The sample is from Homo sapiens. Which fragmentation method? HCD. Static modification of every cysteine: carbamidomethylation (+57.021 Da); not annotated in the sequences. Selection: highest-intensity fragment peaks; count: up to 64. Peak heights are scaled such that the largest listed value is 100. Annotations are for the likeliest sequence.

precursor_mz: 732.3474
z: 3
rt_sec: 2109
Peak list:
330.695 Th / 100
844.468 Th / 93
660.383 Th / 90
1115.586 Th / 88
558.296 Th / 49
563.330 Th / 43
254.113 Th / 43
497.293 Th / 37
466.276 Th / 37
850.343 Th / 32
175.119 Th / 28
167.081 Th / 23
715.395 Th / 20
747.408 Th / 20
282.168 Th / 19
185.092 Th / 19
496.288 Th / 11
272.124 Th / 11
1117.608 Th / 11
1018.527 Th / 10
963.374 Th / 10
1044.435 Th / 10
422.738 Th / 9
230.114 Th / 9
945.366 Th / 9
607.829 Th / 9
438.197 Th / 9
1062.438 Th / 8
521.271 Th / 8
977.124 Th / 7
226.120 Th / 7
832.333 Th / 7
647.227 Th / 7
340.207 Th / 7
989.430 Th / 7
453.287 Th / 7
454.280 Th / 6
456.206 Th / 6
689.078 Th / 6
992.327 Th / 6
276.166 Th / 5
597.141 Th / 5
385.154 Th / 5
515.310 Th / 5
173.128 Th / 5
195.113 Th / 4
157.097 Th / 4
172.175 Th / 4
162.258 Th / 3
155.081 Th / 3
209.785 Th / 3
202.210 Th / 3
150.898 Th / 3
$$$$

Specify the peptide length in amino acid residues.
Residues: 21.

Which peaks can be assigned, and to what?
m/z 175.119: y1 +R
m/z 466.276: y4 +PPP
m/z 563.330: y5 +P
m/z 282.168: y5^2+
m/z 660.383: y6 +P
m/z 330.695: y6^2+
m/z 747.408: y7 +S
m/z 844.468: y8 +P
m/z 422.738: y8^2+
m/z 1018.527: y10 +SS
m/z 1115.586: y11 +P
m/z 558.296: y11^2+
m/z 607.829: y12^2+ +V
m/z 230.114: b2 +TQ
m/z 850.343: b8
m/z 832.333: b8-H2O
m/z 963.374: b9-H2O
m/z 1062.438: b10-H2O
m/z 157.097: internal PS-CO
m/z 167.081: internal PS-H2O
m/z 185.092: internal PS
m/z 195.113: internal PP
m/z 254.113: internal PSS-H2O
m/z 272.124: internal PSS
m/z 456.206: internal PSSPS

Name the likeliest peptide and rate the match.
TQSTSSEEMVPSSPSPPPPPR
Estimated probability: 99%